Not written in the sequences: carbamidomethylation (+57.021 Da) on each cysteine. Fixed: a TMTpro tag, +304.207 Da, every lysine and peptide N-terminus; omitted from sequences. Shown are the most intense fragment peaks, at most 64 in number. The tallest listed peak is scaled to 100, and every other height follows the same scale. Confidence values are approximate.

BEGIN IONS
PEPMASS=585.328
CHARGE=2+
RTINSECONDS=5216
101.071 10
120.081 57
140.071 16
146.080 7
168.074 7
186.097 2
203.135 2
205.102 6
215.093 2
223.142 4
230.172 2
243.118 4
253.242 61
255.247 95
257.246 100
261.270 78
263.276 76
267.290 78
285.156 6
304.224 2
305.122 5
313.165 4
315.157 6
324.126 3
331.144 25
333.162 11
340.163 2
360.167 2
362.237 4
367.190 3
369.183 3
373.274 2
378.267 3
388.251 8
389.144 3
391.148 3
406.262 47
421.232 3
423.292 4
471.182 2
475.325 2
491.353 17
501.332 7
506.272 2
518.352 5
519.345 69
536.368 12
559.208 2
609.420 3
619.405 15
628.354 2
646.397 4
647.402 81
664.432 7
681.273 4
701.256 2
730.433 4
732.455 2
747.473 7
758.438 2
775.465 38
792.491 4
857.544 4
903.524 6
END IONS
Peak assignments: 647.402 [b3] | 519.345 [b2] | 120.081 [imm. F] | 406.262 [b1] | 775.465 [b4] | 491.353 [a2] | 619.405 [a3] | 101.071 [imm. Q] | 501.332 [b2-H2O] | 747.473 [a4] | 903.524 [b5] | 378.267 [a1] | 758.438 [b4-NH3]
Ranked matches:
1) TLQQQTF, 85%
Calculated mass: 1168.6413 Da
Intensity explained: 34%
Cleavages seen: 5 of 6
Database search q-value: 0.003
Observed mass: 1168.641 Da
Termini: one end was not made by the enzyme
Stretches of unproven order: T6-F7

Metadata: Species: Cricetulus griseus. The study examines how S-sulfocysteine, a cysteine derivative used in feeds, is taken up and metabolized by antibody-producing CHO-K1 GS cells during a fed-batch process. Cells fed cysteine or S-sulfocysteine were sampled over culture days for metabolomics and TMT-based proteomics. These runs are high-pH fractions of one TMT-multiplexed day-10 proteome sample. Sample details: run type: fraction series; strain: CHO-K1 GS; material: cells; extract: tryptic peptides, high pH reversed-phase fraction; fraction: fraction 2. For digestion, trypsin was used. Tandem mass spectra were obtained on timsTOF Pro.